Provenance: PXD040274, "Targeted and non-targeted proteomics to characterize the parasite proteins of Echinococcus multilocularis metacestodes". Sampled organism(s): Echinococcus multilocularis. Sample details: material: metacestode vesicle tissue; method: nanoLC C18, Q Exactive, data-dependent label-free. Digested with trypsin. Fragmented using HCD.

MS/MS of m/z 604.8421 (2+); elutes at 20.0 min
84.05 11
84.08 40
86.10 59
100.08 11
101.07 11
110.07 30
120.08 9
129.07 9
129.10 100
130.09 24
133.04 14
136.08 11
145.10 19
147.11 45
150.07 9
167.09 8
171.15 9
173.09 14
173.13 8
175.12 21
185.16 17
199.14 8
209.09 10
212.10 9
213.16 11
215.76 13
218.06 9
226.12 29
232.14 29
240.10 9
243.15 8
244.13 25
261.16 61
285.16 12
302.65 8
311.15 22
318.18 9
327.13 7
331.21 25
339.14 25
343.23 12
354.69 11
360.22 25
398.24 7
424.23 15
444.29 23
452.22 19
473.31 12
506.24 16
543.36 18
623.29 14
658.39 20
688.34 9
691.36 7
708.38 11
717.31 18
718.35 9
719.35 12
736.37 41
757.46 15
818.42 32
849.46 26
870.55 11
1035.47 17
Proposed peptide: GSGHLNGIIVNK 0.99
PTMs: none
Intensity explained: 54%
Backbone bonds with an ion: 7 of 11
Source protein: Expressed conserved protein (EmuJ_000104200, A0A087VYK5)
Location: 36-47
Species: Echinococcus multilocularis
Order not shown by the fragments: G1-H4, N6-G7
Fragment ions: {"y1+": 147.11, "y2+": 261.16, "y3+": 360.22, "y4+": 473.31, "y7+": 757.46, "y8+": 870.55, "b4+": 339.14, "b5+": 452.22, "b7+": 623.29, "b8+": 736.37, "b9+": 849.46, "y1-H2O+": 129.10, "y1-NH3+": 130.09, "y2-H2O+": 243.15, "y2-NH3+": 244.13, "b8-NH3+": 719.35, "a4+": 311.15, "a5+": 424.23, "a8+": 708.38, "int(LNG)": 285.16, "int(LNGI)": 398.24, "imm. K-NH3": 84.08, "imm. L/I": 86.10, "imm. H": 110.07}